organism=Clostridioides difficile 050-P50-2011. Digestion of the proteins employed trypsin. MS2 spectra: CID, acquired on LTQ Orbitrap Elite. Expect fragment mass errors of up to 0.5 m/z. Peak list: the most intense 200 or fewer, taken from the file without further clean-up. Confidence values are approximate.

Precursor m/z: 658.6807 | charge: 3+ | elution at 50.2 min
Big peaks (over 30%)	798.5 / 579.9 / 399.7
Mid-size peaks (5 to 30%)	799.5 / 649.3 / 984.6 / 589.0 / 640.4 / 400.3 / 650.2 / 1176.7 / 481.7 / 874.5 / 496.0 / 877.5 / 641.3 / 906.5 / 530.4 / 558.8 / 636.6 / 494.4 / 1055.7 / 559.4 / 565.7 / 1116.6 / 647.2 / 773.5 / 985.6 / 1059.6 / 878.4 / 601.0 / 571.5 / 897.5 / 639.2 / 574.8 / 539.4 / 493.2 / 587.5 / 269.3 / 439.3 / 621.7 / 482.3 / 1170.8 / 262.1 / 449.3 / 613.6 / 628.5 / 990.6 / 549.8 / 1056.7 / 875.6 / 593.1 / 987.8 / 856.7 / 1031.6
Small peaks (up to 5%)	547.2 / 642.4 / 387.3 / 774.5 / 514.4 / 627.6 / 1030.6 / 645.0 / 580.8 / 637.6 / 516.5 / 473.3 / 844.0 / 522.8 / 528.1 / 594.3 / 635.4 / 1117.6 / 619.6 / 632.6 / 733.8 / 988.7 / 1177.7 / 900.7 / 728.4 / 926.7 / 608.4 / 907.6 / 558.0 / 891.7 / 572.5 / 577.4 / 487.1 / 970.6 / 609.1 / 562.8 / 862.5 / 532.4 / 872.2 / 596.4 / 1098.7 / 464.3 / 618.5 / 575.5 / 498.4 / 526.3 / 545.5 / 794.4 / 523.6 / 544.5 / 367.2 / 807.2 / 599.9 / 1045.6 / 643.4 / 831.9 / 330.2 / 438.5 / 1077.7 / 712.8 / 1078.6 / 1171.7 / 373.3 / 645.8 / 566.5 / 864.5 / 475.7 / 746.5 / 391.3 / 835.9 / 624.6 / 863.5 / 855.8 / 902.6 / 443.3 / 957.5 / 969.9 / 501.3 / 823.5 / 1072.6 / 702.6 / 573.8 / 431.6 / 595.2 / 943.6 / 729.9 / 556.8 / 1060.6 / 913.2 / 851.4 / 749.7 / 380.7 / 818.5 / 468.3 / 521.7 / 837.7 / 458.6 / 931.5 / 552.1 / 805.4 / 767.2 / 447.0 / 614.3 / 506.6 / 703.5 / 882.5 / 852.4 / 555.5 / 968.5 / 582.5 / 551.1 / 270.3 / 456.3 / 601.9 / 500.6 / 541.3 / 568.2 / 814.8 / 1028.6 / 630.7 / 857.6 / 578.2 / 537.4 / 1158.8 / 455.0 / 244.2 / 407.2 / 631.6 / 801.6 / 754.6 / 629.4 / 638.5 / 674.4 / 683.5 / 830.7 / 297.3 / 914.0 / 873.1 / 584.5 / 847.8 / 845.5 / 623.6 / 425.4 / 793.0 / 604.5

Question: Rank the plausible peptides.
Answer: KYVEENNISVPNAEVLR, probability 0.99

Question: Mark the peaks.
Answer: 798.5 = y7; 579.9 = b10-H2O^2; 399.7 = y7^2; 799.5 = y7 13C; 649.3 = b5; 984.6 = y9; 589.0 = b10^2; 1176.7 = b10; 496.0 = b8^2; 877.5 = b7; 530.4 = b9-H2O^2; 985.6 = y9 13C; 1059.6 = b9-H2O; 897.5 = y8; 587.5 = y5; 990.6 = b8; 387.3 = y3; 1177.7 = b10 13C; 391.3 = b3; 1060.6 = b9-H2O 13C

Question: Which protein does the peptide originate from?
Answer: DNA polymerase III PolC-type (polC, A0A9P3WRU0), residues 1006 to 1022; number of other genes with the same peptide: 1.

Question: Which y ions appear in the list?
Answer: y3, y5, y7, y8 and y9.